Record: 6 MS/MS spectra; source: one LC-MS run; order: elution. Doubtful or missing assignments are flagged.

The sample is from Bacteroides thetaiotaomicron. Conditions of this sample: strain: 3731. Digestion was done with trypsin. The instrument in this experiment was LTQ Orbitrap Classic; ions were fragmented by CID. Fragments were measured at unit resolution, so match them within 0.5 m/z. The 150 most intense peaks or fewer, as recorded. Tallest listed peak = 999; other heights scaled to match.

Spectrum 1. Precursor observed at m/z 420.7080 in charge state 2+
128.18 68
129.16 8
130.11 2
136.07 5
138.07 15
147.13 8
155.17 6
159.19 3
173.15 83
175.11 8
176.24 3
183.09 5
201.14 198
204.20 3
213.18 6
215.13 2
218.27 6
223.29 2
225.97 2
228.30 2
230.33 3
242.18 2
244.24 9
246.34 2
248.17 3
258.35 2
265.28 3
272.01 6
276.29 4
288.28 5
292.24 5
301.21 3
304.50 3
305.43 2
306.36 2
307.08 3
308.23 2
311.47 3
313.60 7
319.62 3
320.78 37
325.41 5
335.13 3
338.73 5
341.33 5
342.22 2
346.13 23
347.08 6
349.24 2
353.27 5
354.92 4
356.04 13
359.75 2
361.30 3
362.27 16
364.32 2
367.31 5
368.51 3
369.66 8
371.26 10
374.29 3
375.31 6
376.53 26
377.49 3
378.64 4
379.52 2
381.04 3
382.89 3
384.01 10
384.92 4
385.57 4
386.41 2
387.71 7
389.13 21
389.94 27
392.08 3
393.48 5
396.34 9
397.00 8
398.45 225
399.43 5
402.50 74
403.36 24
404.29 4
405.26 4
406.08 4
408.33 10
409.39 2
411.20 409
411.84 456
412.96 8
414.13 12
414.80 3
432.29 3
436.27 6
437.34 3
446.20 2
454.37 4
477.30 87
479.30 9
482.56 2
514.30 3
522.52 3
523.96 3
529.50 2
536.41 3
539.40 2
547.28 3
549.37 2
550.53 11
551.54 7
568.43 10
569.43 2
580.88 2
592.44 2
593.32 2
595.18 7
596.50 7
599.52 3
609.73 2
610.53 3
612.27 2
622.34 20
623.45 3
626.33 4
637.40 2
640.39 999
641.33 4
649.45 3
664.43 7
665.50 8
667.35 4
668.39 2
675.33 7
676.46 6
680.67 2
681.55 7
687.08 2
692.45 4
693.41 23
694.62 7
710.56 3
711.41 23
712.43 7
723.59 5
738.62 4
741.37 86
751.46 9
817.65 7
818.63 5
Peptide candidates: {"EAYSKDK": "75%"}
Peak assignments:
y(5)	640.39
parent-H2O^2	411.84
b(2)	201.14
y(4)	477.30
a(2)	173.15
y(5)^2	320.78
b(3)-H2O	346.13
y(6)	711.41
y(6)-H2O	693.41
y(6) 13C	712.43
y(5) 13C	641.33

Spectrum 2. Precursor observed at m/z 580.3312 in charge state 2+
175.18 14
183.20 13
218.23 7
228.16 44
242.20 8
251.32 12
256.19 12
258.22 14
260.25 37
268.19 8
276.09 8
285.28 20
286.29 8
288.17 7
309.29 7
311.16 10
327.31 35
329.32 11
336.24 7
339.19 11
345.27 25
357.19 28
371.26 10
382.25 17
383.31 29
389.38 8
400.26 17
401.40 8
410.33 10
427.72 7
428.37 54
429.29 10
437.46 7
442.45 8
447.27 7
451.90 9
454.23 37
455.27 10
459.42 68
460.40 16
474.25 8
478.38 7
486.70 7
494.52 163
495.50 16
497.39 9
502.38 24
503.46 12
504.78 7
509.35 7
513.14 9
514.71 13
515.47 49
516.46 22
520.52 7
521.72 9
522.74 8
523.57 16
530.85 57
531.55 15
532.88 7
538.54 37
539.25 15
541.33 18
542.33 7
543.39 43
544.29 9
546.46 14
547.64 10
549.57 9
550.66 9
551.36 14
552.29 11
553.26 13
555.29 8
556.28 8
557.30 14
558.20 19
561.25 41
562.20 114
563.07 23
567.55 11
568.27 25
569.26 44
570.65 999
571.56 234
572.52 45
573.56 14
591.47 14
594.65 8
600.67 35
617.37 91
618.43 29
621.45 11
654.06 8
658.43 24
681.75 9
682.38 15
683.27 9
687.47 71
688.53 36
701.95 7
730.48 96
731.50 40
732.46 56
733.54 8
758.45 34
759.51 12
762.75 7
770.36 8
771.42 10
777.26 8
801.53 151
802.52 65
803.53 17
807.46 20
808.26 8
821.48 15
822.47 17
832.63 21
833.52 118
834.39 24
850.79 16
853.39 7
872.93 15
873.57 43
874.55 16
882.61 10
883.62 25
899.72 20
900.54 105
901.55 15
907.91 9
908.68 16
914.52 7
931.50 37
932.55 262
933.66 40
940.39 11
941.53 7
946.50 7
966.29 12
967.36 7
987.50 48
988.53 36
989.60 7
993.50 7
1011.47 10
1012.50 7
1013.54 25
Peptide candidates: {"VKVTN(+0.98)DIELK": "98%"}
Modified residues: deamidation on N5
Calculated mass: 1158.6496 Da
Organism: Bacteroides thetaiotaomicron
Peak assignments:
y(8)	932.55
y(7)	833.52
b(8)	900.54
y(5)	617.37
y(9)^2	530.85
y(6)	732.46
b(4)	428.37
b(2)	228.16
b(5)	543.39
y(8) 13C	933.66
y(2)	260.25
b(3)	327.31
y(5) 13C	618.43
b(9)	1013.54
b(6)	658.43
y(4)	502.38
y(7) 13C	834.39
b(8) 13C	901.55
b(4) 13C	429.29
b(5) 13C	544.29
y(6) 13C	733.54

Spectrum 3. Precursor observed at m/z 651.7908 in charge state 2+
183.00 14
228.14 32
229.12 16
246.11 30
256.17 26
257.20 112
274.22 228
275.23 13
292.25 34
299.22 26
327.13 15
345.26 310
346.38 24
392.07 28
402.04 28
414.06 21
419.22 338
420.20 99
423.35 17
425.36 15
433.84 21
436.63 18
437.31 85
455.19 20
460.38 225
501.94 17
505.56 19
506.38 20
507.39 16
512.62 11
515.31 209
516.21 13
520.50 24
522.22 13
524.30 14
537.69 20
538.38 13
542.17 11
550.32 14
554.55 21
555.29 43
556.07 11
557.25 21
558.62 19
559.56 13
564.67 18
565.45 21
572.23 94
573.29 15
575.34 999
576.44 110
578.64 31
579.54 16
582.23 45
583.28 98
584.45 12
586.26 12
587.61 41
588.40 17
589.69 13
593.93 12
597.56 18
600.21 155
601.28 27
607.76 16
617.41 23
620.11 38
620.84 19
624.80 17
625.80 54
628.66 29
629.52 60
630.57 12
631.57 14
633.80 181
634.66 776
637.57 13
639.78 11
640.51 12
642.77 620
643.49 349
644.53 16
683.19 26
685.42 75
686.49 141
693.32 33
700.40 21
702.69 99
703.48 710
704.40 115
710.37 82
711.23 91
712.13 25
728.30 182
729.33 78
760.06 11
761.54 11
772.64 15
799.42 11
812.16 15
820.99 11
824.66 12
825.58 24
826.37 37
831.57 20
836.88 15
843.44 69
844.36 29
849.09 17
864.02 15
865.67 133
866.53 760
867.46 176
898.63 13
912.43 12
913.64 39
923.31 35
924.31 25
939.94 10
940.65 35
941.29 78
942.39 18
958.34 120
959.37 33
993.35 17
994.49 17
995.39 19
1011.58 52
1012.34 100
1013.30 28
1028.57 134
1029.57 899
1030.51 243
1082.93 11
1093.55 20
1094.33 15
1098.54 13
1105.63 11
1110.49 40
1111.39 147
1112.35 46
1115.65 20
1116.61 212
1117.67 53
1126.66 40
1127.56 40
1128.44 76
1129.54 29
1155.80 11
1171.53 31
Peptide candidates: {"WSYYQN(+0.98)DAVR": "99%"}
Modified residues: deamidation on N6
Calculated mass: 1301.5677 Da
Peak assignments:
y(5)	575.34
y(8)	1029.57
y(7)	866.53
y(6)	703.48
parent-H2O^2	642.77
b(3)-H2O	419.22
y(3)	345.26
y(8) 13C	1030.51
b(2) or y(2)	274.22
y(4)	460.38
y(9)	1116.61
y(8)^2	515.31
b(5)	728.30
y(7) 13C	867.46
b(4)	600.21
y(6)-NH3	686.49
b(7)	958.34
y(6) 13C	704.40
y(2)-NH3 or b(2)-NH3	257.20
y(5) 13C	576.44
b(3)-H2O 13C	420.20
b(4)-NH3	583.28
b(3)	437.31
b(5)-H2O	710.37
b(5) 13C	729.33
y(6)-H2O	685.42
b(6)	843.44
y(9) 13C	1117.67
b(4)-H2O	582.23
b(9)-H2O	1110.49
b(6)-NH3	826.37
b(7) 13C	959.37
b(6) 13C	844.36
b(4) 13C	601.28
b(2)-H2O	256.17
y(7)^2	433.84
a(5)	700.40
b(4)-NH3 13C	584.45

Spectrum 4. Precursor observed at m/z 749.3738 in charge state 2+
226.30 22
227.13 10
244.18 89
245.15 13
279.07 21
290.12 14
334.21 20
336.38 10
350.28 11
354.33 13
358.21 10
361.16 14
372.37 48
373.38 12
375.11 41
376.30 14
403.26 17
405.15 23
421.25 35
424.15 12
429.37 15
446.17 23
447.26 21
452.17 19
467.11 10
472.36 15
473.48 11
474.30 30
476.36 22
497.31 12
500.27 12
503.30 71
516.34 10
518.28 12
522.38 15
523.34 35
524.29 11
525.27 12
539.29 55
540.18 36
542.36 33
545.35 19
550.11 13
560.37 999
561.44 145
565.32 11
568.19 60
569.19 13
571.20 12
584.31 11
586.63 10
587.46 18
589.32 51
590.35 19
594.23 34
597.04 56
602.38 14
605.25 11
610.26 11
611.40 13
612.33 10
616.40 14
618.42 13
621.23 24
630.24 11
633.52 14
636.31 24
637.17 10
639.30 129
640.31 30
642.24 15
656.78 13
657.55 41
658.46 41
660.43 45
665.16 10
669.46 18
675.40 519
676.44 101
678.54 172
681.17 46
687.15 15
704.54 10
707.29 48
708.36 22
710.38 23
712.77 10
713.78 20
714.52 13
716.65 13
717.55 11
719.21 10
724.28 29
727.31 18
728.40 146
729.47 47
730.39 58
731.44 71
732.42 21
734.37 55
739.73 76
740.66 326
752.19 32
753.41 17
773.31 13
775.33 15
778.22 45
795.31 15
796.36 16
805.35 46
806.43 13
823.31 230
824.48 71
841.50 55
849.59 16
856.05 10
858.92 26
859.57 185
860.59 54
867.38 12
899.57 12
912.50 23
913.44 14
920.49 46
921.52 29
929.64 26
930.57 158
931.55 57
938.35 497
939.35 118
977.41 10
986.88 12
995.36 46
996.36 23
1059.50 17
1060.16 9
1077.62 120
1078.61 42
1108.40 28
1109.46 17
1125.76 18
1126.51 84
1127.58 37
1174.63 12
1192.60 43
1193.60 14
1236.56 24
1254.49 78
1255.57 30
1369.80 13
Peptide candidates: {"AAYDFALAN(+0.98)GMKPK": "99%"}
Modified residues: deamidation on N9
Calculated mass: 1496.7334 Da
Peak assignments:
y(5)	560.37
y(6)	675.40
b(9)	938.35
parent-H2O^2	740.66
b(8)	823.31
y(8)	859.57
y(12)^2	678.54
y(9)	930.57
y(7)-H2O	728.40
y(5) 13C	561.44
b(6)	639.30
y(10)	1077.62
b(9) 13C	939.35
y(6) 13C	676.44
y(2)	244.18
b(11)	1126.51
y(4)	503.30
b(8) 13C	824.48
b(5)	568.19
y(9) 13C	931.55
y(10)^2	539.29
y(8)-H2O	841.50
b(7)-H2O	734.37
y(8) 13C	860.59
y(3)	372.37
b(9)-H2O	920.49
b(8)-H2O	805.35
y(11)	1192.60
y(10) 13C	1078.61
b(11) 13C	1127.58
b(4)	421.25
y(5)-H2O	542.36
b(6) 13C	640.31
b(11)-H2O	1108.40
b(6)-H2O	621.23
b(12)-H2O	1236.56
y(9)-H2O	912.50
y(11) 13C	1193.60
y(9)-H2O 13C	913.44
b(8)-H2O 13C	806.43
b(5) 13C	569.19
y(3) 13C	373.38

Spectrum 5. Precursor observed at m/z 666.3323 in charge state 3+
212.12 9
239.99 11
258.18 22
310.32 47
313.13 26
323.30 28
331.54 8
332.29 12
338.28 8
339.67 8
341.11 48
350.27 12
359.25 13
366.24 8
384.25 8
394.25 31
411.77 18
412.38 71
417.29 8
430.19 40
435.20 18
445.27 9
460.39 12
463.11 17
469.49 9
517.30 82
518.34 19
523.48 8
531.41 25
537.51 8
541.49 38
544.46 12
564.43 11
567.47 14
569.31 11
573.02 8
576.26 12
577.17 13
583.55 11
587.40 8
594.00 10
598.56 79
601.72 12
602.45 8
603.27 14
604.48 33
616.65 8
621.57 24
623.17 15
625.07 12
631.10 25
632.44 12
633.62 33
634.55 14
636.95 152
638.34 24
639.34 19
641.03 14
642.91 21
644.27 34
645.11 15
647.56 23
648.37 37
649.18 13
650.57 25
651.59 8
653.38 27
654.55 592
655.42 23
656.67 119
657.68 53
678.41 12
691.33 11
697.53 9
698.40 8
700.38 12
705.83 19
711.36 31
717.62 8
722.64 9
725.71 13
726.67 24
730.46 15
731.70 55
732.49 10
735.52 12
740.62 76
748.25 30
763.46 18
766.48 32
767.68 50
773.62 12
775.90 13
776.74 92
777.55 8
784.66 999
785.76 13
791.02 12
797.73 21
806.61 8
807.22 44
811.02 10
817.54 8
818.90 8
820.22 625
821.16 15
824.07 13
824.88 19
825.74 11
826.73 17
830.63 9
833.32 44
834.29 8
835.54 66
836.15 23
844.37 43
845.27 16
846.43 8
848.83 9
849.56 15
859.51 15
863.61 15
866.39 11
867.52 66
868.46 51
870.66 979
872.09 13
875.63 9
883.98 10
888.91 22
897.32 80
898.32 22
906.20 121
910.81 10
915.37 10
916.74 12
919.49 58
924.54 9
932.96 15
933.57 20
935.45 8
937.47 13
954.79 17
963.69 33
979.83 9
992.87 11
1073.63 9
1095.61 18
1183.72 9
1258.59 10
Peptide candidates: {"AN(+0.98)ATAPAINVFETEKEYK": "95%"}
Modified residues: deamidation on N2
Calculated mass: 1995.9789 Da
Peak assignments:
y(13)^2	784.66
y(15)^2	870.66
y(14)^2	820.22
y(17)-H2O^3	636.95
y(16)^2	906.20
y(13)-H2O^3	517.30
b(4)-H2O	341.11
y(2)	310.32
b(16)^2	844.37
b(5)	430.19
y(17)^2	963.69
b(8)	711.36
b(3)	258.18

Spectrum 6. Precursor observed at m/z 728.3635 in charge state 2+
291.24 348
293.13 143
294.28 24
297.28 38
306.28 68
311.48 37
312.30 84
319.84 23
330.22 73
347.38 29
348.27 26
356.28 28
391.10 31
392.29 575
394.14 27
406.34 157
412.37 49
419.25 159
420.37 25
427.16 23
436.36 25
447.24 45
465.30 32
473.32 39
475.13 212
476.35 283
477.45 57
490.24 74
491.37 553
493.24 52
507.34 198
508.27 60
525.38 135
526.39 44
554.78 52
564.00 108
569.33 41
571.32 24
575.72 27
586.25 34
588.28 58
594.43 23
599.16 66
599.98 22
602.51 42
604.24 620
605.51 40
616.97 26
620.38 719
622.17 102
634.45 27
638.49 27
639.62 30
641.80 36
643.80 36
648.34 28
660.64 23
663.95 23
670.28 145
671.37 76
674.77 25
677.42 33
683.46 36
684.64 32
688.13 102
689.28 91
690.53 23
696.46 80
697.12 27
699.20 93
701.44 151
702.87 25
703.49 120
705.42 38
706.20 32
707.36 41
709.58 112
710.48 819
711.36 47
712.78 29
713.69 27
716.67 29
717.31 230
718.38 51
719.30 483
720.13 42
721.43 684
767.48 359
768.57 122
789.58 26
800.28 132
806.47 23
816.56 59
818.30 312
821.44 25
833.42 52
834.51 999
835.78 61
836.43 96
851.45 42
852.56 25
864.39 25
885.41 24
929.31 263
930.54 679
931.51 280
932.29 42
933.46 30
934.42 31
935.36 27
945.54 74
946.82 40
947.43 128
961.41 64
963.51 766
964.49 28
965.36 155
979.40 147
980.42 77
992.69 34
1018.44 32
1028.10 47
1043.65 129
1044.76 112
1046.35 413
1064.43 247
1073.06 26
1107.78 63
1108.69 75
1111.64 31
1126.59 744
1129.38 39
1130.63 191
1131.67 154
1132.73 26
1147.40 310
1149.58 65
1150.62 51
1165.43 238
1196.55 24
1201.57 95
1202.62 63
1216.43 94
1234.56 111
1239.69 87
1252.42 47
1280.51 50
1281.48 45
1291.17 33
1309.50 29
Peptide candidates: {"GPVASIYYQGLMR via the M+1 peak": "90%"}
Modified residues: none
Calculated mass: 1453.7388 Da
Peak assignments:
y(7)	930.54
y(5)	604.24
parent-H2O^2	719.30
y(6)	767.48
y(4)	476.35
y(7) 13C	931.51
b(6)-H2O	507.34
y(9)	1130.63
y(3)	419.25
b(6)	525.38
y(8)	1043.65
y(6) 13C	768.57
y(10)	1201.57
y(2)	306.28
b(11)	1149.58
y(10) 13C	1202.62
b(6)-H2O 13C	508.27
y(4) 13C	477.45
b(11) 13C	1150.62
b(5)	412.37
b(6) 13C	526.39
b(8)	851.45
a(4)	297.28
b(8) 13C	852.56
y(3) 13C	420.37